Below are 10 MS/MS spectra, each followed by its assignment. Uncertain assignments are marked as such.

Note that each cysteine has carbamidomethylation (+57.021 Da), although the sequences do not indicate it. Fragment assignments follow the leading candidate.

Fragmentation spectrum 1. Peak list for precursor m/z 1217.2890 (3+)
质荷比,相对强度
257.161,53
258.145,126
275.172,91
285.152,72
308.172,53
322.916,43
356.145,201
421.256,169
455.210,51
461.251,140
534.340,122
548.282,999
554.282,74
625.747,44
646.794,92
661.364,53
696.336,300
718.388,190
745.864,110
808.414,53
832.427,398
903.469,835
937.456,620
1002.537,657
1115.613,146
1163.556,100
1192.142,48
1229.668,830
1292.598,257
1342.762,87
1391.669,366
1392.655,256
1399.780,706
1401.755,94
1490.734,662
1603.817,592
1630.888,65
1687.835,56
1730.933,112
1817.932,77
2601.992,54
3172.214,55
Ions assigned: 275.172 (y2+ +QK), 461.251 (y3+ +W), 548.282 (y4+ +S), 661.364 (y5+ +I), 718.388 (y6+ +G), 832.427 (y7+ +N), 903.469 (y8+ +A), 1002.537 (y9+ +V), 1115.613 (y10+ +I), 1229.668 (y11+ +N), 1342.762 (y12+ +I), 1399.780 (y13+ +G), 1817.932 (y17+), 308.172 (b3+ +VAH), 421.256 (b4+ +L), 534.340 (b5+ +I), 808.414 (b7+ +NC), 937.456 (b8+ +E), 1163.556 (b10+ +PE), 1292.598 (b11+ +E), 646.794 (b11++), 1391.669 (b12+ +V), 696.336 (b12++), 1490.734 (b13+ +V), 745.864 (b13++), 1603.817 (b14+ +L), 257.161 (y2-H2O+), 258.145 (y2-NH3+), 1687.835 (b15-NH3+), 356.145 (int. EPE), 455.210 (int. PEEV), 554.282 (int. PEEVV)
Best match: VAHLINCEPEEVVLTQSTTEGINIVANGISWQK
ID confidence: secure
Close rivals: n/a
Elemental formula: C159H257N43O53S | Calculated mass: 3648.8458 Da | Mass error: -0.2 ppm | Bonds covered: 23 of 32 | Order taken from the database: V1-H3, N6-C7, P9-E10, T15-Q16, S17-E20, Q32-K33

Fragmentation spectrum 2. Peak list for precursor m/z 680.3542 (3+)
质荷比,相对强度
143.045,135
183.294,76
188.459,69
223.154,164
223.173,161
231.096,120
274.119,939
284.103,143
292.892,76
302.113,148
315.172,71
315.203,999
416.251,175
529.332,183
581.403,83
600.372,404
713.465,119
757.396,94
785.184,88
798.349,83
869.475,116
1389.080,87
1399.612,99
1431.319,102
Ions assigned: 315.203 (y3+ +PAK), 416.251 (y4+ +T), 529.332 (y5+ +L), 600.372 (y6+ +A), 869.475 (y16++), 302.113 (b2+ +DW), 284.103 (b2-H2O+), 274.119 (a2+), 231.096 (int. TE)
Best match: DWTEFFKDGTVLALTPAK
ID confidence: probable
Close rivals: n/a
Elemental formula: C96H143N21O28 | Calculated mass: 2038.0411 Da | Mass error: -0.2 ppm | Bonds covered: 5 of 17 | Order taken from the database: D1-W2, T3-L12, P16-K18

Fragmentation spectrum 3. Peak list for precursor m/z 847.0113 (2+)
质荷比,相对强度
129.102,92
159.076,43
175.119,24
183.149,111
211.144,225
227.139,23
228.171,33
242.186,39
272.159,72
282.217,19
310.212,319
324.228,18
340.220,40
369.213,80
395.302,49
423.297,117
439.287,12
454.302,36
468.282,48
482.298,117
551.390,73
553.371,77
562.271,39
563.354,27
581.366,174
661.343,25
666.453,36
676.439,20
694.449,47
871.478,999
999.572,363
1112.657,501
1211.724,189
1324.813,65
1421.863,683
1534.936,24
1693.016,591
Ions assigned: 175.119 (y1+ +R), 562.271 (y5+), 661.343 (y6+ +V), 871.478 (y8+ +PI), 999.572 (y9+ +K), 1112.657 (y10+ +L), 1211.724 (y11+ +V), 1324.813 (y12+ +L), 1421.863 (y13+ +P), 1534.936 (y14+ +L), 159.076 (b2+ +TG), 272.159 (b3+ +L), 369.213 (b4+ +P), 482.298 (b5+ +L), 581.366 (b6+ +V), 694.449 (b7+ +L), 563.354 (b6-H2O+), 676.439 (b7-H2O+), 454.302 (a5+), 553.371 (a6+), 666.453 (a7+), 1693.016 (precursor+), 183.149 (int. LP-CO), 211.144 (int. LP), 242.186 (int. LK), 310.212 (int. PLV), 324.228 (int. LPL), 423.297 (int. LPLV), 551.390 (int. PLVLK)
Best match: TGLPLVLKPIVGSWGR
ID confidence: secure
Close rivals: n/a
Elemental formula: C80H133N21O19 | Calculated mass: 1692.0087 Da | Mass error: -0.4 ppm | Bonds covered: 10 of 15 | Order taken from the database: T1-G2, P9-I10, G12-G15

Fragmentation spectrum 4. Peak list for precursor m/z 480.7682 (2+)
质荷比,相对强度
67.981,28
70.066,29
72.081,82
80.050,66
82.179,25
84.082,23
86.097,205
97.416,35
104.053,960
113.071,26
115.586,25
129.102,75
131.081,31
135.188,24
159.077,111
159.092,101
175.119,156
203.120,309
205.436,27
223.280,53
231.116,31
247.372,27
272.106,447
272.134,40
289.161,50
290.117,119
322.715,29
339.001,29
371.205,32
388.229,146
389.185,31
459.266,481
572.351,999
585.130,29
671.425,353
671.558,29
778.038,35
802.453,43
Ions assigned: 175.119 (y1+ +R), 289.161 (y2+ +N), 388.229 (y3+ +V), 459.266 (y4+ +A), 572.351 (y5+ +L), 671.425 (y6+ +V), 802.453 (y7+ +M), 159.077 (b2+ +AS), 290.117 (b3+ +M), 389.185 (b4+ +V), 272.134 (y2-NH3+), 371.205 (y3-NH3+), 272.106 (b3-H2O+), 131.081 (a2+), 203.120 (int. MV-CO), 231.116 (int. MV), 72.081 (imm V), 86.097 (imm L/I), 104.053 (imm M)
Best match: ASMVLAVNR
ID confidence: secure
Close rivals: n/a
Elemental formula: C40H73N13O12S | Calculated mass: 959.5222 Da | Mass error: -0.4 ppm | Bonds covered: 7 of 8 | Order taken from the database: A1-S2

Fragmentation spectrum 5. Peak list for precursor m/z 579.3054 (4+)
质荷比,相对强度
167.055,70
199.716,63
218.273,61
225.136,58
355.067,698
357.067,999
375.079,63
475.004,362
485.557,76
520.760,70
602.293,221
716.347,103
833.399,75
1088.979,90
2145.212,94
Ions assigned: 520.760 (y9++), 602.293 (y10++ +Y), 716.347 (y12++ +DI)
Best match: KKPVTPTMDIYLDEAHRGSR
ID confidence: uncertain
Close rivals: n/a

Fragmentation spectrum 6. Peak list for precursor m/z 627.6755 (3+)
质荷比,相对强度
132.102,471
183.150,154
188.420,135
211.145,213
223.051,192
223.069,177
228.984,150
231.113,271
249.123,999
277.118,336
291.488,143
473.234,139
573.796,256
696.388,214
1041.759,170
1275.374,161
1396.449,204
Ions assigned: 132.102 (y1+ +L), 277.118 (b2+ +EF), 473.234 (b4-H2O+), 249.123 (a2+), 183.150 (int. PL-CO), 211.145 (int. PL)
Best match: EFLTPLLDRLHEDGLL
ID confidence: uncertain
Close rivals: n/a

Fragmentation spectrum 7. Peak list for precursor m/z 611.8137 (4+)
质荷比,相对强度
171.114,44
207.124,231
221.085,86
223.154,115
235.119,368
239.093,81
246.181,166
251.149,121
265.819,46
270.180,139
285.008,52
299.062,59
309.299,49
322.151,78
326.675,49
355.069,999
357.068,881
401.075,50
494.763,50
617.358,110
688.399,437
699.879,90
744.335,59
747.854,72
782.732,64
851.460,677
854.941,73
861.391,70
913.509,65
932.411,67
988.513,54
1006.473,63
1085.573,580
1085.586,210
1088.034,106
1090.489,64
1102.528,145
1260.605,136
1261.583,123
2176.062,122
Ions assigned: 246.181 (y2+ +VK), 617.358 (y6+), 688.399 (y7+ +A), 851.460 (y8+ +Y), 988.513 (y9+ +H), 494.763 (y9++), 1085.573 (y10+ +P), 1088.034 (y20++), 270.180 (b3+ +VGI)
Best match: VGIATNYRNPDGTPHYAVNSAVK
ID confidence: probable
Close rivals: n/a
Elemental formula: C107H166N32O34 | Calculated mass: 2443.2244 Da | Mass error: +0.5 ppm | Bonds covered: 7 of 22 | Order taken from the database: V1-I3, A4-T13, V18-A21, V22-K23

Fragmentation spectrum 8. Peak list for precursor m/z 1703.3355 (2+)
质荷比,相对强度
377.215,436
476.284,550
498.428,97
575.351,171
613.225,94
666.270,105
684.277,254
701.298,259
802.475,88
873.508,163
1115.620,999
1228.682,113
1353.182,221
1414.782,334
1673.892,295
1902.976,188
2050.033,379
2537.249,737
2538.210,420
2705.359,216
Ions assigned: 377.215 (y3+ +TTR), 476.284 (y4+ +V), 575.351 (y5+ +V), 802.475 (y7+ +NL), 873.508 (y8+ +A), 1115.620 (y11+ +GNA), 1228.682 (y12+ +I), 1414.782 (y13+ +W), 1673.892 (y16+ +STA), 1902.976 (y18+ +ND), 2050.033 (y19+ +F), 2537.249 (y23+), 2705.359 (y25+ +PA), 1353.182 (y25++), 701.298 (b6+), 613.225 (b5-NH3+), 684.277 (b6-NH3+)
Best match: SWQNNAPAPQYVFNDSTAWIGNAANLVVTTR
ID confidence: probable
Close rivals: n/a
Elemental formula: C152H225N43O47 | Calculated mass: 3404.6538 Da | Mass error: +0.8 ppm | Bonds covered: 13 of 30 | Order taken from the database: S1-A6, P7-A8, P9-V12, N14-D15, S16-A18, G21-A23, N25-L26, T29-R31

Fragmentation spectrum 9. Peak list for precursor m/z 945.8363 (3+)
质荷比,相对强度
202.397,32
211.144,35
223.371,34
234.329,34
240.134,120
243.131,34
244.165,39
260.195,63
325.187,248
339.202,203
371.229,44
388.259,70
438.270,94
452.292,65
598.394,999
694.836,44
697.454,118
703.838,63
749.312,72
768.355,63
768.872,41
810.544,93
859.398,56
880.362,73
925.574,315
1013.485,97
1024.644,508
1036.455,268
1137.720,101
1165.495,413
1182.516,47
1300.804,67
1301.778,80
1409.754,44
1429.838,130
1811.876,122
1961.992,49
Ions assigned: 260.195 (y2+ +LK), 388.259 (y3+ +Q), 598.394 (y5+ +PL), 697.454 (y6+ +V), 810.544 (y7+ +I), 925.574 (y8+ +D), 1024.644 (y9+ +V), 1137.720 (y10+ +L), 1300.804 (y11+ +Y), 1429.838 (y12+ +E), 749.312 (b6+), 880.362 (b7+ +M), 1036.455 (b9+ +GV), 1165.495 (b10+ +E), 703.838 (b12++ +KL), 768.355 (b13++ +E), 1811.876 (b15+ +YL), 1013.485 (b17++ +VD), 371.229 (y3-NH3+), 694.836 (b12-H2O++), 211.144 (int. PL), 339.202 (int. PLQ), 438.270 (int. VPLQ)
Best match: GDRQYEMGVEKLEYLVDIVPLQLK
ID confidence: secure
Close rivals: n/a
Elemental formula: C128H207N31O39S | Calculated mass: 2834.4888 Da | Mass error: -0.6 ppm | Bonds covered: 14 of 23 | Order taken from the database: G1-E6, G8-V9, K11-L12, P20-L21, L23-K24

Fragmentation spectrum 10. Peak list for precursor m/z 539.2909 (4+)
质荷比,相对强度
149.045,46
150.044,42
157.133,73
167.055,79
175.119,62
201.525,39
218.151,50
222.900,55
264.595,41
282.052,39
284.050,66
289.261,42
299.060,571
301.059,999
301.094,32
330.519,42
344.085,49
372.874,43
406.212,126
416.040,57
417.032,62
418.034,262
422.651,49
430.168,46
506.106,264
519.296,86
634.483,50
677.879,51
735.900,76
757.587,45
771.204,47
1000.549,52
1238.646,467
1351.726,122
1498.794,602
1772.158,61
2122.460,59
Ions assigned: 218.151 (y2+ +AK), 406.212 (y4+ +GM), 519.296 (y5+ +L), 1238.646 (b11+), 1351.726 (b12+ +I), 1498.794 (b13+ +F)
Best match: NMALNRRPLGDIFHLGMAK
ID confidence: probable
Close rivals: n/a
Elemental formula: C94H156N30O24S2 | Calculated mass: 2153.1350 Da | Mass error: -0.2 ppm | Bonds covered: 6 of 18 | Order taken from the database: N1-D11, G16-M17, A18-K19

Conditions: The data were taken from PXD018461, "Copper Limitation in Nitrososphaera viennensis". The sample is from Nitrososphaera viennensis EN76. The study examines how the soil ammonia-oxidizing archaeon Nitrososphaera viennensis responds to copper limitation induced by the chelator TETA. Transcriptomics compared copper-limited and copper-replete cultures. Proteomics covered only two copper-limited cultures harvested on day 13, with no control proteomes. The digesting enzyme was trypsin. MS used: Q Exactive Plus. Fragment m/z values are singly charged equivalents where a charge could be assigned, and as recorded otherwise.